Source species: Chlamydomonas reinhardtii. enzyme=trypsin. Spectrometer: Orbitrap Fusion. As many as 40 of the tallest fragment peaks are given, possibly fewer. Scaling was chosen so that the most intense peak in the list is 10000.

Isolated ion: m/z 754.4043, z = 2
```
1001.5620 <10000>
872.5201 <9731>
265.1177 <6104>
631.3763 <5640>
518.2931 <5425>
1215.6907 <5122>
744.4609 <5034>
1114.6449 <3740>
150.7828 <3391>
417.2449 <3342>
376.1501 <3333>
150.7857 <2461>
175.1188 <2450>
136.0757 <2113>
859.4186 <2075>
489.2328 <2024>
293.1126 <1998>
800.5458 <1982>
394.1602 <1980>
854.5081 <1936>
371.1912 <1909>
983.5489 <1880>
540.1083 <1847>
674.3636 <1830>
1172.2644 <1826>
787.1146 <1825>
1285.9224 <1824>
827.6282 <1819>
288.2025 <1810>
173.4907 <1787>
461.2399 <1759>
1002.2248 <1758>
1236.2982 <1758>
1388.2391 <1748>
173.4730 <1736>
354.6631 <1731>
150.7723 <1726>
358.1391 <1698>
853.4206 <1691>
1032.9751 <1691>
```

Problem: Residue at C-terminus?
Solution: Arginine (R)

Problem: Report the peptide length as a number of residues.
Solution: A total of 12 residues.

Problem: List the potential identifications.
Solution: EYTLEQLLTEIR
How sure: high, 99%

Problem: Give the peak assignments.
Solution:
136.0757	immonium Y
175.1188	y1
265.1177	a2
288.2025	y2
293.1126	b2
371.1912	int. LEQ
376.1501	b3-H2O
394.1602	b3
417.2449	y3
489.2328	b4-H2O
518.2931	y4
631.3763	y5
744.4609	y6
854.5081	y7-H2O
859.4186	b7-H2O
872.5201	y7
983.5489	y8-H2O
1001.5620	y8
1114.6449	y9
1215.6907	y10

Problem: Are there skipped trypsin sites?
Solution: Missed cleavages: none.

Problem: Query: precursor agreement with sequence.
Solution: The calculated m/z comes out at 754.4038, for an error of +0.7 ppm.